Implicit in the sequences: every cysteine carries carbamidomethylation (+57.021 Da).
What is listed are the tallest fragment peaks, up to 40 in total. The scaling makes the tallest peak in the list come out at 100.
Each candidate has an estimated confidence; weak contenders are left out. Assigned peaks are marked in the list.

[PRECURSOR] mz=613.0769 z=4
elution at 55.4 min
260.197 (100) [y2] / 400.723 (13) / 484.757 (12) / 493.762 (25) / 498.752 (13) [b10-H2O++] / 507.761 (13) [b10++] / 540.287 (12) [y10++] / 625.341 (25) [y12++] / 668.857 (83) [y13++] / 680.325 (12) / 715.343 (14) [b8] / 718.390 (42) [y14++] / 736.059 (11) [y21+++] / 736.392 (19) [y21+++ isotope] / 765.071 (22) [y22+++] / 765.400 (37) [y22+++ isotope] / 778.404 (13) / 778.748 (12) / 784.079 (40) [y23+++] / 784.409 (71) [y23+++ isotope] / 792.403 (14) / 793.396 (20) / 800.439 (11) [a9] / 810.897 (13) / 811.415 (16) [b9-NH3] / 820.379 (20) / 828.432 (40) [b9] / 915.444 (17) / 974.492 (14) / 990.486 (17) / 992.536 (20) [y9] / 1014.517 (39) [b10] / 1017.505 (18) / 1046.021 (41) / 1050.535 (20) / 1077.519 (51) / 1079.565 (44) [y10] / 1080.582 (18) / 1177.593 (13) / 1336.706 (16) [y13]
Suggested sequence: VGSGSGRNLWVSGLSSTTRATDLK, high
Modifications: none | Elemental formula: C103H173N33O36 | Theoretical neutral mass: 2448.2721 Da | Error: +2.6 ppm | Cleavages seen: 11 of 23 | Protein: Scaffold attachment factor B2 (SAFB2, Q14151) | Location: 401-424 | Observed mass: 2448.278 Da

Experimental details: Source species: Homo sapiens. Sample details: strain: U2OS; treatment: hydroxyurea; time: 2 h; extract: His10-SUMO-2 conjugate purification (denaturing). Protease for the digest: trypsin. The fragmentation method was HCD.